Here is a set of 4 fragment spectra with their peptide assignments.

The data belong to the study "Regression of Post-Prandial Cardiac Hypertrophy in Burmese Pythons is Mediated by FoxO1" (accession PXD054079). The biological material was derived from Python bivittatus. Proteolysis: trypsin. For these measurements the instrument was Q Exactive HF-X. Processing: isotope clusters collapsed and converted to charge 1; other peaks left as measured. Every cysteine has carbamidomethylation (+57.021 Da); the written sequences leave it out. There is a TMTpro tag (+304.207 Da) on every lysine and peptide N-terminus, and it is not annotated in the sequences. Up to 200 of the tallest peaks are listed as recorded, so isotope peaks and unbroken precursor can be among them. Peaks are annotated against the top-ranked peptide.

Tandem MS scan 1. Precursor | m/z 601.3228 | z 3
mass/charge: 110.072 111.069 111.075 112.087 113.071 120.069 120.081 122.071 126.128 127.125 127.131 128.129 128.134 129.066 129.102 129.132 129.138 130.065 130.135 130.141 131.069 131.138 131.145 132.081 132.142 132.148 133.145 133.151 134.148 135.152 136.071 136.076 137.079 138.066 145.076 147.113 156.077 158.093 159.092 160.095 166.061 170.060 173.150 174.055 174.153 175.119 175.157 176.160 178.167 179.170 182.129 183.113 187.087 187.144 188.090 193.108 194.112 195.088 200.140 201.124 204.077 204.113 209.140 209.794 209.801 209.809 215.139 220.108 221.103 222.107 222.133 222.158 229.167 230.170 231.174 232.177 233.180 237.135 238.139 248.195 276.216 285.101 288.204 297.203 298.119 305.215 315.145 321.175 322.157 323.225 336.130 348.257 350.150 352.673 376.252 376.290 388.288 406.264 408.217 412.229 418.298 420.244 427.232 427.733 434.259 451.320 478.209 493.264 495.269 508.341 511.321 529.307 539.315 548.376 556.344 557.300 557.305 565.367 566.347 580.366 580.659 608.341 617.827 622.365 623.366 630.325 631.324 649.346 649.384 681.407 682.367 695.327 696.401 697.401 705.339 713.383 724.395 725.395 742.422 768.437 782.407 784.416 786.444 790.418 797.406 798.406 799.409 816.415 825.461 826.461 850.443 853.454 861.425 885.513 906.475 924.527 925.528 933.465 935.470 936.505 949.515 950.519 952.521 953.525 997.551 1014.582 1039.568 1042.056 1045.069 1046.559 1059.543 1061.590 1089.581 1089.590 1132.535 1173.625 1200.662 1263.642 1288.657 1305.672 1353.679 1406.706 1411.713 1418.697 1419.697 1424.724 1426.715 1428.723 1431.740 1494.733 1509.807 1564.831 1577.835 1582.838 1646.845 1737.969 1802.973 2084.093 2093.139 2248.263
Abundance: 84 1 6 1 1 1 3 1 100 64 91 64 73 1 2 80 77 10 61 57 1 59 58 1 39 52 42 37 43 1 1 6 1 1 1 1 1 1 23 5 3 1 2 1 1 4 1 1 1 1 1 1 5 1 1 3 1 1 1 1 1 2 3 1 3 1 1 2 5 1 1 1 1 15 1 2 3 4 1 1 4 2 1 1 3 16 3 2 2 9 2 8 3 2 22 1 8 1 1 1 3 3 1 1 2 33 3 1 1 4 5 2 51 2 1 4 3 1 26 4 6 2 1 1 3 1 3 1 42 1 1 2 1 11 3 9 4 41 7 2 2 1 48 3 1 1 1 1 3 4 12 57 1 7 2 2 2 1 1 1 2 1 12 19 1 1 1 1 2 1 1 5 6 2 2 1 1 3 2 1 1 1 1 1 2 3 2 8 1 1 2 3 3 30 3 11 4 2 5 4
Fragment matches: 451.32 -> y1 +K, 566.35 -> y2 +D, 713.38 -> y3 +M(ox), 850.44 -> y4 +H, 949.52 -> y5 +V, 1263.64 -> y7 +WQ, 1426.72 -> y8 +Y, 376.25 -> b1 +A, 539.32 -> b2 +Y, 725.40 -> b3 +W, 853.45 -> b4 +Q, 952.52 -> b5 +V, 1089.58 -> b6 +H, 649.38 -> y3-CH4SO, 786.44 -> y4-CH4SO, 885.51 -> y5-CH4SO, 705.34 -> y8-NH3²⁺, 348.26 -> a1, 511.32 -> a2, 697.40 -> a3, 825.46 -> a4, 924.53 -> a5, 1061.59 -> a6, 209.14 -> int(VH-CO), 237.14 -> int(VH), 285.10 -> int(HM(ox)), 315.15 -> int(WQ), 322.16 -> int(YW-CO), 350.15 -> int(YW), 478.21 -> int(YWQ), 110.07 -> imm H, 136.08 -> imm Y, 159.09 -> imm W, 305.22 -> intact tag, 126.13 -> tag reporter, 127.13 -> tag reporter, 127.13 -> tag reporter, 128.13 -> tag reporter, 128.13 -> tag reporter, 129.13 -> tag reporter, 129.14 -> tag reporter, 130.14 -> tag reporter, 130.14 -> tag reporter, 131.14 -> tag reporter, 131.15 -> tag reporter, 132.14 -> tag reporter, 132.15 -> tag reporter, 133.15 -> tag reporter, 133.15 -> tag reporter, 134.15 -> tag reporter, 135.15 -> tag reporter, 111.08 -> imm H iso1, 137.08 -> imm Y iso1, 160.10 -> imm W iso1, 238.14 -> int(VH) iso1, 925.53 -> a5 iso1, 950.52 -> y5 iso1
First choice: AYWQVHM(ox)DK [very high, 99%]

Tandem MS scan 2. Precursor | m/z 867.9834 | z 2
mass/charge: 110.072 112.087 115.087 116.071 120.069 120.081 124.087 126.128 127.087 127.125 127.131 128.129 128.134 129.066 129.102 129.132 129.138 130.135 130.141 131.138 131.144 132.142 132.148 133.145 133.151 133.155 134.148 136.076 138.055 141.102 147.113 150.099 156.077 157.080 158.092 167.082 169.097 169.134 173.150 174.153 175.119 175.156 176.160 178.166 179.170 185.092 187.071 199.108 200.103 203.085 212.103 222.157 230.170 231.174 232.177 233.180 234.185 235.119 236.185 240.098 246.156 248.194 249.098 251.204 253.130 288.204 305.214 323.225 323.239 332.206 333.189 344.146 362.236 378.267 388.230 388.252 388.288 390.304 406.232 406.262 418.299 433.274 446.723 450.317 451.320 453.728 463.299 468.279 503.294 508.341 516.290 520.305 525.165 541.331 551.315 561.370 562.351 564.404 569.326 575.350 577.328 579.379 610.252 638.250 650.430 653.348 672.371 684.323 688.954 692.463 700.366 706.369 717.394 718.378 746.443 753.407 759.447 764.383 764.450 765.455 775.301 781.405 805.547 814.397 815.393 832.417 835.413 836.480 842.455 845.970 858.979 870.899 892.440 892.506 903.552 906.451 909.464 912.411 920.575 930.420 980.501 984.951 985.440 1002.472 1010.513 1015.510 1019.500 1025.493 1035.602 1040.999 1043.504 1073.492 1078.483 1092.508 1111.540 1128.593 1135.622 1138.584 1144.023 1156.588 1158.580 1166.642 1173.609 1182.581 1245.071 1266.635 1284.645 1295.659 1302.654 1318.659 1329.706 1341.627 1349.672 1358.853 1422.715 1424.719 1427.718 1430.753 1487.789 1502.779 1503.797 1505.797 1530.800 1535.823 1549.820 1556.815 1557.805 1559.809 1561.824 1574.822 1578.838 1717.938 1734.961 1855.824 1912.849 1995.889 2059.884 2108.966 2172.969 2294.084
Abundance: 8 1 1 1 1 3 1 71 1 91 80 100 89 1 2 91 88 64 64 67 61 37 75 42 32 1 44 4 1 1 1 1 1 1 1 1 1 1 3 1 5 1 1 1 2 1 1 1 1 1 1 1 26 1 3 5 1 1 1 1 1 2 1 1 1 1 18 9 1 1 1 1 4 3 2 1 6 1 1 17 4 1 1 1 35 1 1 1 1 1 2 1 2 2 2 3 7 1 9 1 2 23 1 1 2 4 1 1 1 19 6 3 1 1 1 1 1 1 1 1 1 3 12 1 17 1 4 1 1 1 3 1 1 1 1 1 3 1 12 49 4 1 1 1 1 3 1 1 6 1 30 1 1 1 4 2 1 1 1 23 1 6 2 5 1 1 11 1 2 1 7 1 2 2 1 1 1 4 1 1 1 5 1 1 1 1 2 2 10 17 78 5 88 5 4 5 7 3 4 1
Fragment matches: 451.32 -> y1 +K, 579.38 -> y2 +Q, 692.46 -> y3 +I, 805.55 -> y4 +I, 920.58 -> y5 +D, 1035.60 -> y6 +D, 1166.64 -> y7 +M, 1329.71 -> y8 +Y, 406.26 -> b1 +T, 569.33 -> b2 +Y, 700.37 -> b3 +M, 815.39 -> b4 +D, 930.42 -> b5 +D, 1043.50 -> b6 +I, 1156.59 -> b7 +I, 1284.65 -> b8 +Q, 561.37 -> y2-H2O, 562.35 -> y2-NH3, 903.55 -> y5-NH3, 551.32 -> b2-H2O, 912.41 -> b5-H2O, 1025.49 -> b6-H2O, 1138.58 -> b7-H2O, 1266.64 -> b8-H2O, 378.27 -> a1, 541.33 -> a2, 672.37 -> a3, 1015.51 -> a6, 1128.59 -> a7, 858.98 -> p-H2O²⁺, 1734.96 -> p, 344.15 -> int(DDI), 525.17 -> int(YMDD), 136.08 -> imm Y, 305.21 -> intact tag, 126.13 -> tag reporter, 127.13 -> tag reporter, 127.13 -> tag reporter, 128.13 -> tag reporter, 128.13 -> tag reporter, 129.13 -> tag reporter, 129.14 -> tag reporter, 130.14 -> tag reporter, 130.14 -> tag reporter, 131.14 -> tag reporter, 131.14 -> tag reporter, 132.14 -> tag reporter, 132.15 -> tag reporter, 133.15 -> tag reporter, 133.15 -> tag reporter, 133.16 -> tag reporter, 134.15 -> tag reporter
First choice: TYMDDIIQK [very high, 99%]

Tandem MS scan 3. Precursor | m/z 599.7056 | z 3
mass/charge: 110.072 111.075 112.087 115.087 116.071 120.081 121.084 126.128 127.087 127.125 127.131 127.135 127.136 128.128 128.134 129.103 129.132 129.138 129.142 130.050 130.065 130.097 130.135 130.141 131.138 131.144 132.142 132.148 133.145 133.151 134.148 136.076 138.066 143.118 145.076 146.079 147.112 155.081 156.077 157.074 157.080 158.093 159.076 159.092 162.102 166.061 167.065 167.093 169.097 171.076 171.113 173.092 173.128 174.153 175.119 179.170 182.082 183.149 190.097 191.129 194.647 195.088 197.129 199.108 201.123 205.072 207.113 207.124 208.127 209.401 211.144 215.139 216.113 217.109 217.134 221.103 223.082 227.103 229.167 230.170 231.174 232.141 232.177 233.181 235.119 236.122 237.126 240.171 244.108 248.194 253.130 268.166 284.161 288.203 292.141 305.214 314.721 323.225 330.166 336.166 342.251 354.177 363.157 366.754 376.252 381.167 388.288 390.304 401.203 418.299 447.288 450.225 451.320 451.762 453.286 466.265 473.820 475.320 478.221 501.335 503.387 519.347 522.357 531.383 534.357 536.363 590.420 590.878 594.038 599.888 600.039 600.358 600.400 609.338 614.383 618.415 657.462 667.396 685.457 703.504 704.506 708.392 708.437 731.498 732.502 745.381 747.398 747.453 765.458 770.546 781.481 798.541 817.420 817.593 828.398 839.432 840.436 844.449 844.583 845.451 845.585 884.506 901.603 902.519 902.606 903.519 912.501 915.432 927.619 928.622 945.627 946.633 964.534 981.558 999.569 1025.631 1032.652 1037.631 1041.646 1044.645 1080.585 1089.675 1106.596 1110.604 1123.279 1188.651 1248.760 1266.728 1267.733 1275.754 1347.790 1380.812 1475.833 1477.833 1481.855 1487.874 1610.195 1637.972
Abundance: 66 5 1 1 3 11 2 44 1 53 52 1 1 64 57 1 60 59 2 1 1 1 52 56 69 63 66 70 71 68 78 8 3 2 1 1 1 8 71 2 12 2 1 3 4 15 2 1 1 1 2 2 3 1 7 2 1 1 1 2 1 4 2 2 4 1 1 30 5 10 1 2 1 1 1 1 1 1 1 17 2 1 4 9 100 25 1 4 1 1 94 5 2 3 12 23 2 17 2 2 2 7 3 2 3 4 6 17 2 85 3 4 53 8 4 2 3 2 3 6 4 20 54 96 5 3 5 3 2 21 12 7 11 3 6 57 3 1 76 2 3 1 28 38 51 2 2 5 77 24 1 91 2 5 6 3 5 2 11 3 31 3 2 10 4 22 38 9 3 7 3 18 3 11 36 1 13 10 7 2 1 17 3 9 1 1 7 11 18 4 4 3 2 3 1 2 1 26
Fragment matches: 451.32 -> y1 +K, 522.36 -> y2 +A, 708.44 -> y3 +W, 765.46 -> y4 +G, 902.52 -> y5 +H, 451.76 -> y5²⁺, 999.57 -> y6 +P, 1266.73 -> y9 +PGL, 418.30 -> b1 +I, 531.38 -> b2 +I, 685.46 -> b4 +PG, 798.54 -> b5 +L, 1032.65 -> b7 +PH, 1089.68 -> b8 +G, 1275.75 -> b9 +W, 747.45 -> y4-H2O, 390.30 -> a1, 503.39 -> a2, 657.46 -> a4, 770.55 -> a5, 127.09 -> int(PG-CO), 143.12 -> int(GL-CO), 155.08 -> int(PG), 167.09 -> int(HG-CO), 171.11 -> int(GL), 183.15 -> int(IP-CO), 195.09 -> int(HG), 207.12 -> int(PH-CO), 211.14 -> int(IP), 216.11 -> int(GW-CO), 235.12 -> int(PH), 244.11 -> int(GW), 268.17 -> int(IPG), 292.14 -> int(PHG), 381.17 -> int(HGW), 478.22 -> int(PHGW), 110.07 -> imm H, 159.09 -> imm W, 305.21 -> intact tag, 126.13 -> tag reporter, 127.13 -> tag reporter, 127.13 -> tag reporter, 127.14 -> tag reporter, 127.14 -> tag reporter, 128.13 -> tag reporter, 128.13 -> tag reporter, 129.13 -> tag reporter, 129.14 -> tag reporter, 129.14 -> tag reporter, 130.14 -> tag reporter, 130.14 -> tag reporter, 131.14 -> tag reporter, 131.14 -> tag reporter, 132.14 -> tag reporter, 132.15 -> tag reporter, 133.15 -> tag reporter, 133.15 -> tag reporter, 134.15 -> tag reporter, 111.08 -> imm H iso1, 208.13 -> int(PH-CO) iso1, 236.12 -> int(PH) iso1, 237.13 -> int(PH) iso2
First choice: IIPGLPHGWAK [very high, 99%]

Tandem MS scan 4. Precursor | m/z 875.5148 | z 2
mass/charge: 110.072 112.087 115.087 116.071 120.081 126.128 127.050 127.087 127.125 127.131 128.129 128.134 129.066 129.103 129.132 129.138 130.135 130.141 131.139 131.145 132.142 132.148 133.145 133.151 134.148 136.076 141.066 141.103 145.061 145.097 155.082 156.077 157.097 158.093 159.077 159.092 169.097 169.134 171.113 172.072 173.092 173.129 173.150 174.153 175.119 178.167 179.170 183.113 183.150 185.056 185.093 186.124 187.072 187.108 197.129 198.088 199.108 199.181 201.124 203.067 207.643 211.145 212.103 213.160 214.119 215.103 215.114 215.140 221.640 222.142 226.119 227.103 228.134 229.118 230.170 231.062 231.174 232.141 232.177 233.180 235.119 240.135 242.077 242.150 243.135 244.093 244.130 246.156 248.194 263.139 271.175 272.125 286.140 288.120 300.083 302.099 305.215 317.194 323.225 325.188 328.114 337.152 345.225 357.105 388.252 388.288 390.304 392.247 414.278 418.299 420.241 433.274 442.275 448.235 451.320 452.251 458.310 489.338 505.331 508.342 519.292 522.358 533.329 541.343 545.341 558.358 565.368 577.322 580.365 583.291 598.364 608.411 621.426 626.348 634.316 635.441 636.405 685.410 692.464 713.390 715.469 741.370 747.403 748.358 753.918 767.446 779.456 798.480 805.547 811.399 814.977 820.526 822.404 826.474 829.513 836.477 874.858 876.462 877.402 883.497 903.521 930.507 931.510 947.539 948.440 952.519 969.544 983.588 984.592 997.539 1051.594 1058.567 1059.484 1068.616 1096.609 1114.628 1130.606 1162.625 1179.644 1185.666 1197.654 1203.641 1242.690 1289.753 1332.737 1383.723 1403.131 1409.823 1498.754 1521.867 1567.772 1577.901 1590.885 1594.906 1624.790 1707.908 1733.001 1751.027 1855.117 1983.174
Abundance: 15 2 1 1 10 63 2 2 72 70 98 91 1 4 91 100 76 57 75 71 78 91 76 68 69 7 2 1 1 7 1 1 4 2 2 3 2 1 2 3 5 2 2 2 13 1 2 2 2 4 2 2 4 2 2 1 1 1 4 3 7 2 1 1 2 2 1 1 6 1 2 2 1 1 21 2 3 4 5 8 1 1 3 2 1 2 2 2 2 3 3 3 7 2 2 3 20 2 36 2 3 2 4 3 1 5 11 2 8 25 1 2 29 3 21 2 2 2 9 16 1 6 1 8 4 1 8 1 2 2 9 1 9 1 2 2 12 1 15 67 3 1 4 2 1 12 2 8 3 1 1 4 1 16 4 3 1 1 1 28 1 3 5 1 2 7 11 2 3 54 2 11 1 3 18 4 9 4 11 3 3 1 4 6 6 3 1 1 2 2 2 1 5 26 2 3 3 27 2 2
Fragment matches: 451.32 -> y1 +K, 508.34 -> y2 +G, 621.43 -> y3 +L, 692.46 -> y4 +A, 820.53 -> y5 +Q, 983.59 -> y6 +Y, 1114.63 -> y7 +M, 1185.67 -> y8 +A, 1332.74 -> y9 +F, 418.30 -> b1 +I, 565.37 -> b2 +F, 636.41 -> b3 +A, 767.45 -> b4 +M, 930.51 -> b5 +Y, 1058.57 -> b6 +Q, 1242.69 -> b8 +AL, 390.30 -> a1, 608.41 -> a3, 242.15 -> int(ALG), 120.08 -> imm F, 136.08 -> imm Y, 305.22 -> intact tag, 126.13 -> tag reporter, 127.13 -> tag reporter, 127.13 -> tag reporter, 128.13 -> tag reporter, 128.13 -> tag reporter, 129.13 -> tag reporter, 129.14 -> tag reporter, 130.14 -> tag reporter, 130.14 -> tag reporter, 131.14 -> tag reporter, 131.15 -> tag reporter, 132.14 -> tag reporter, 132.15 -> tag reporter, 133.15 -> tag reporter, 133.15 -> tag reporter, 134.15 -> tag reporter, 984.59 -> y6 iso1
First choice: IFAMYQALGK [very high, 99%]